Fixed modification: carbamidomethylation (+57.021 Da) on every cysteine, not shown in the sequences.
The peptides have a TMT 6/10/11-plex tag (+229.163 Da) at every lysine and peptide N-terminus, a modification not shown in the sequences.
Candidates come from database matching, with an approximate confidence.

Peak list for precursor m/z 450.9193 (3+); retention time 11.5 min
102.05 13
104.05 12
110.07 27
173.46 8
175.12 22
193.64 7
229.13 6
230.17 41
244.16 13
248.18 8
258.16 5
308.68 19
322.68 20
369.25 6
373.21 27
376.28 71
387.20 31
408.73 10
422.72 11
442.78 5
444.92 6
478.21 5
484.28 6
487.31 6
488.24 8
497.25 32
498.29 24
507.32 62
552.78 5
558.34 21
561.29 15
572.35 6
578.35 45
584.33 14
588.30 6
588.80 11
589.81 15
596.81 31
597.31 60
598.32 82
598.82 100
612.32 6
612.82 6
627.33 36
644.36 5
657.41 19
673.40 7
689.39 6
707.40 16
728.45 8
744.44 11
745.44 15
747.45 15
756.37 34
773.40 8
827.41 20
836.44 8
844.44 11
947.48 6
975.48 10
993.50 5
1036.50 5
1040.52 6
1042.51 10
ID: REEEAMK (0.99)
Modifications: only the fixed ones
Cleavages seen: 6 of 6
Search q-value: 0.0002
From protein: 5'-deoxynucleotidase HDDC2 (HDDC2, Q7Z4H3)
Residues: 101-107
Protein's organism: Homo sapiens
Precursor neutral mass: 1349.736 Da
Fragment matches: 376.28 is y1+ +K | 507.32 is y2+ +M | 578.35 is y3+ +A | 707.40 is y4+ +E | 836.44 is y5+ +E | 193.64 is b1++ +R | 258.16 is b2++ +E | 644.36 is b3+ +E | 322.68 is b3++ | 773.40 is b4+ +E | 387.20 is b4++ | 844.44 is b5+ +A | 422.72 is b5++ | 975.48 is b6+ +M | 488.24 is b6++ | 689.39 is y4-H2O+ | 498.29 is b2-NH3+ | 627.33 is b3-NH3+ | 756.37 is b4-NH3+ | 827.41 is b5-NH3+ | 947.48 is a6+ | 444.92 is prec-H2O+++ | 102.05 is Imm-E | 104.05 is Imm-M | 230.17 is whole tag

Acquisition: Taxonomy: Homo sapiens. Proteins were proteolysed with trypsin. Mass spectrometer: Orbitrap Fusion. Fragmentation method: HCD.